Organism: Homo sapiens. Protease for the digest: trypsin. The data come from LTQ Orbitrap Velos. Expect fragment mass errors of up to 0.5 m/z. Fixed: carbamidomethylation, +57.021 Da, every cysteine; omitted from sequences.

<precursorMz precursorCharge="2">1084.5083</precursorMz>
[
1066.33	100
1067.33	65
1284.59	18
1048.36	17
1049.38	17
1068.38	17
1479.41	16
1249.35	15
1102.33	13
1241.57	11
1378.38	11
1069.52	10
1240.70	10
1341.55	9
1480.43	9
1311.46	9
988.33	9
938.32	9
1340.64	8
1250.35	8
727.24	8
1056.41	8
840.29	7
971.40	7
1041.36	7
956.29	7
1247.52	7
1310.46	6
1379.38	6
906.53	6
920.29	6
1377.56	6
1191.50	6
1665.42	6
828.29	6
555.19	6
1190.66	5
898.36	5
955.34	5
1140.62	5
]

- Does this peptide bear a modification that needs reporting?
  The answer is yes: a SILAC label on K16.

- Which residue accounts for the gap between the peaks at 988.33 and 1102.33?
  The distance between the peaks is 114.00, which fits the residue mass of asparagine (N), 114.04.

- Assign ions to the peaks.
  {"828.29": "y6", "988.33": "y7 +C", "1102.33": "y8 +N", "1249.35": "y9 +F", "1378.38": "y10 +E", "1479.41": "y11 +T", "1665.42": "y12 +W", "1066.33": "b8", "1048.36": "b8-H2O", "1049.38": "b8-NH3", "1067.33": "b8 iso1", "1250.35": "y9 iso1", "1379.38": "y10 iso1", "1480.43": "y11 iso1"}

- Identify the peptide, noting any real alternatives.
  ILEFWTEFNCFQECLK(+4) [high]